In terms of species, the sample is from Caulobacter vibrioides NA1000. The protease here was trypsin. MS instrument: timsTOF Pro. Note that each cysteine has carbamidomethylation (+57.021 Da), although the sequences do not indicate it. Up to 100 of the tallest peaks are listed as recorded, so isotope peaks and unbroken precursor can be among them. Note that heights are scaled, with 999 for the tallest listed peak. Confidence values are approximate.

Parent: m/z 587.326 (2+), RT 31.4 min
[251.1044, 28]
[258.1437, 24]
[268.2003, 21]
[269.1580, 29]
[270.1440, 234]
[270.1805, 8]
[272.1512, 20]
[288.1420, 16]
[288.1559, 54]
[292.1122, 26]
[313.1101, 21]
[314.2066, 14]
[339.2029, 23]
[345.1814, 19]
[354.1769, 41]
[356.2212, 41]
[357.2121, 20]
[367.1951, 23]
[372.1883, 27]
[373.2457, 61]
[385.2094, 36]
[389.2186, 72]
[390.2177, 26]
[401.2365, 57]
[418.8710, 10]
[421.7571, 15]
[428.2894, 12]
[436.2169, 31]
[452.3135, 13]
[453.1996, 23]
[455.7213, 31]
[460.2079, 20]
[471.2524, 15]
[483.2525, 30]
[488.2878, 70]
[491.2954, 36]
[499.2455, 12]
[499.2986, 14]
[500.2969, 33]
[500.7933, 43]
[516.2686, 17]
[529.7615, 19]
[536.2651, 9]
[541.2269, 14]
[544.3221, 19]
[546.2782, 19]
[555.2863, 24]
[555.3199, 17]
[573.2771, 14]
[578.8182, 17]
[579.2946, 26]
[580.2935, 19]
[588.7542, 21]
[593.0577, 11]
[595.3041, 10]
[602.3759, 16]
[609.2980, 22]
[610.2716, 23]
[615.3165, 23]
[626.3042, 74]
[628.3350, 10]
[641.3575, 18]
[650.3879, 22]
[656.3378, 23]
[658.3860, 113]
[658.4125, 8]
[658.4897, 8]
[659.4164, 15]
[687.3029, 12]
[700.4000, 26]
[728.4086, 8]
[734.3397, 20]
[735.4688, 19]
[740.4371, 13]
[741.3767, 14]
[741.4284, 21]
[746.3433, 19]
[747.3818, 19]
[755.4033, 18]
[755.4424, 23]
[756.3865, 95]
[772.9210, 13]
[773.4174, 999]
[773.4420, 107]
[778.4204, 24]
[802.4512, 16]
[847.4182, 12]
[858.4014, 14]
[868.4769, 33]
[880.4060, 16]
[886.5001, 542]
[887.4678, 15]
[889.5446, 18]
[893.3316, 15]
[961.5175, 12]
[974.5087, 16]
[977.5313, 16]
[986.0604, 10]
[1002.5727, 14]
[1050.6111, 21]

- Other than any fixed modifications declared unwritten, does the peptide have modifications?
  Yes. Modification entry: deamidation on N5.

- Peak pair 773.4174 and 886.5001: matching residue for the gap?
  Between the peaks lies a gap of 113.0827, matching leucine or isoleucine (L/I), for which the residue mass is 113.0841.

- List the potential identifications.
  SSLIN(deam)GLVNQK
Conf.: almost certain

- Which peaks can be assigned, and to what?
  389.2186 [y3] | 488.2878 [y4] | 658.3860 [y6] | 773.4174 [y7] | 886.5001 [y8] | 500.2969 [y9++] | 288.1559 [b3] | 401.2365 [b4] | 516.2686 [b5] | 573.2771 [b6] | 258.1437 [y2-NH3] | 372.1883 [y3-NH3] | 471.2524 [y4-NH3] | 641.3575 [y6-NH3] | 756.3865 [y7-NH3] | 270.1440 [b3-H2O] | 499.2455 [b5-NH3] | 555.2863 [b6-H2O] | 373.2457 [a4] | 578.8182 [prec-NH3++] | 270.1805 [internal-GLV] | 314.2066 [internal-SLI] | 385.2094 [internal-N(deam)GLV]

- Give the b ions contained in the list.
  b3, b4, b5 and b6.

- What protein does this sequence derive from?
  Probable GTP-binding protein EngB (engB, B8H1E7), residues 68 to 78.